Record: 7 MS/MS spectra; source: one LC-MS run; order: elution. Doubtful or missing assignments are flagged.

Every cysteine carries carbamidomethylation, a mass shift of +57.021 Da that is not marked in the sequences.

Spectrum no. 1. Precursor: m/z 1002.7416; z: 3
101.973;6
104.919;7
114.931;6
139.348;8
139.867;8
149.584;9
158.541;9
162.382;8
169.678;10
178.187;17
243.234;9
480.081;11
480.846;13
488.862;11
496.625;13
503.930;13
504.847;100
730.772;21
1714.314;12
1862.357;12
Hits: no confident match

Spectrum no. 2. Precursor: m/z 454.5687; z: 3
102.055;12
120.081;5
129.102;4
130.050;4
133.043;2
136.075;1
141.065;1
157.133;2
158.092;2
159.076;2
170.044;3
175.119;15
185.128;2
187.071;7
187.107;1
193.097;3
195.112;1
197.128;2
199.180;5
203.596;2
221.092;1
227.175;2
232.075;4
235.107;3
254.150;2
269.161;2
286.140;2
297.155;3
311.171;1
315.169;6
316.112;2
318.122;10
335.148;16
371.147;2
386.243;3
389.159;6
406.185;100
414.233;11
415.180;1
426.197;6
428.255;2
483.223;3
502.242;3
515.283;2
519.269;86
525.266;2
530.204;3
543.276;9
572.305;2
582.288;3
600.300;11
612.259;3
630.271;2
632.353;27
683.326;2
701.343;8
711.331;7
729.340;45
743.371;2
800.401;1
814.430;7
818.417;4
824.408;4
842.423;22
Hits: not identified

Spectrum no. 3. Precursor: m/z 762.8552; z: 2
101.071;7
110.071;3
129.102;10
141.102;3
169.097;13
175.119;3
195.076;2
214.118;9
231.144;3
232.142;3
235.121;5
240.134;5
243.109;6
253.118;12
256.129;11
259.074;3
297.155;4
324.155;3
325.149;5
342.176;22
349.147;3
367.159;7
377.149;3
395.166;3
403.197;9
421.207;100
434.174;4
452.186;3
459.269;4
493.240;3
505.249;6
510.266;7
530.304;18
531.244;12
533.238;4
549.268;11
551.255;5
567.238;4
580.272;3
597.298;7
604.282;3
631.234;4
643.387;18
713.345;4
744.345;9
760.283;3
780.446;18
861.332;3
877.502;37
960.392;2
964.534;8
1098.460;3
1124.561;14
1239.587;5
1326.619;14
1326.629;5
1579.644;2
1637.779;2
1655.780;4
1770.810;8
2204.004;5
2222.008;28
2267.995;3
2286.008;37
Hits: none found

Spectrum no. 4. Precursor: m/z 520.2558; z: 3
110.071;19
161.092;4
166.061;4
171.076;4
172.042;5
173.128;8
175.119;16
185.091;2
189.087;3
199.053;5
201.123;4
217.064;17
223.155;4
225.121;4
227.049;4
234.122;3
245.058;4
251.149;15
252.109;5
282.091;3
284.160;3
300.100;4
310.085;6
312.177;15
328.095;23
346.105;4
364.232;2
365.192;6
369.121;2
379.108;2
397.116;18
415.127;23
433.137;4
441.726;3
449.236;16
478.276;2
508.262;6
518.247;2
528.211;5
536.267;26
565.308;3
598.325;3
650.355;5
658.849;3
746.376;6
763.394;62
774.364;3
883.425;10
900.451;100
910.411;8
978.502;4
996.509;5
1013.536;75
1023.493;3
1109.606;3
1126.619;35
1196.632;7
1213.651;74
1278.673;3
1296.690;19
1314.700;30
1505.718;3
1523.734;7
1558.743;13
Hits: unassigned

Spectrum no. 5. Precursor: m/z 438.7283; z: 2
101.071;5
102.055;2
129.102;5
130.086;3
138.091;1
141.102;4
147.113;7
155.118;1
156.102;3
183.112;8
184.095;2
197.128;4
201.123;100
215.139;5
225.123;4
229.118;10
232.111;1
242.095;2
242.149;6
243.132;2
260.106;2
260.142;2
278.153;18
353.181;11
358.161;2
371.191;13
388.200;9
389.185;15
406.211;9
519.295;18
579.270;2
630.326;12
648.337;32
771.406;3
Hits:
#1 DLEIQMK: 0.85
Annotated peaks:
101.071;5 [Imm-Q]
102.055;2 [Imm-E]
129.102;5 [y1-18]
130.086;3 [y1-17]
138.091;1 [?]
141.102;4 [?]
147.113;7 [y1]
155.118;1 [?]
156.102;3 [?]
183.112;8 [?]
184.095;2 [?]
197.128;4 [?]
201.123;100 [a2]
215.139;5 [int. LE-28]
225.123;4 [int. LE-18]
229.118;10 [b2]
232.111;1 [int. QM-28]
242.095;2 [?]
242.149;6 [int. IQ]
243.132;2 [int. LE]
260.106;2 [int. QM]
260.142;2 [y2-18]
278.153;18 [y2]
353.181;11 [int. EIQ-18]
358.161;2 [b3]
371.191;13 [int. EIQ]
388.200;9 [y3-18]
389.185;15 [y3-17]
406.211;9 [y3]
519.295;18 [y4]
579.270;2 [?]
630.326;12 [y5-18]
648.337;32 [y5]
771.406;3 [?]

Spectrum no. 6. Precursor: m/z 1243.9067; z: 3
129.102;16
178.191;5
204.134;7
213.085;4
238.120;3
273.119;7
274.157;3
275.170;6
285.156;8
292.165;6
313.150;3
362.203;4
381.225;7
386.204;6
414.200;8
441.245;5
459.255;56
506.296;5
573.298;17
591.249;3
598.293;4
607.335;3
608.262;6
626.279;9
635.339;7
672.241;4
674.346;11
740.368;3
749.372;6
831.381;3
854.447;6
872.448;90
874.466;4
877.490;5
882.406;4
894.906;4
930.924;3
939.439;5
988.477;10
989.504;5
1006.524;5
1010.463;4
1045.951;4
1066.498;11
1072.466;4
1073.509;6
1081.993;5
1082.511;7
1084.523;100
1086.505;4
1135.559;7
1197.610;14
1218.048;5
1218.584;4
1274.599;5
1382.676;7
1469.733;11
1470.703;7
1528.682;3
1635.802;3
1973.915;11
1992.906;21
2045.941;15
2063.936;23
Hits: no confident match

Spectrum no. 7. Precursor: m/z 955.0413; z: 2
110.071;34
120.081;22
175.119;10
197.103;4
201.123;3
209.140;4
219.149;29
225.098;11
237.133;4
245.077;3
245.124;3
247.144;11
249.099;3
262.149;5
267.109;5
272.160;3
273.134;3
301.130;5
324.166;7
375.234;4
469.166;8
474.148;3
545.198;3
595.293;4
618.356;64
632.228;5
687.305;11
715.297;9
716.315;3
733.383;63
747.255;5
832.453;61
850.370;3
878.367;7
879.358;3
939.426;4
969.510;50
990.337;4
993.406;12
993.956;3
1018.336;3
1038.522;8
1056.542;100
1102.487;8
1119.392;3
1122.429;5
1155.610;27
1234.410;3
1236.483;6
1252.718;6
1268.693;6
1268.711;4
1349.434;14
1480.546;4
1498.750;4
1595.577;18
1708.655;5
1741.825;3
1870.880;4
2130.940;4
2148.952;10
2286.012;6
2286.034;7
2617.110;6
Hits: no reliable match

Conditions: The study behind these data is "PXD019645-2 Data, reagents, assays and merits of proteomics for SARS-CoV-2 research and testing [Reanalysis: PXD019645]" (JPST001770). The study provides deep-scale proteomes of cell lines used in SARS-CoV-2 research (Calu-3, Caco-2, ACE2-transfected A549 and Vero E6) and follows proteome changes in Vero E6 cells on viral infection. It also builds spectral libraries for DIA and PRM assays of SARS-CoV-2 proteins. Enzyme used for proteolysis: trypsin. Instrument = Orbitrap Fusion Lumos.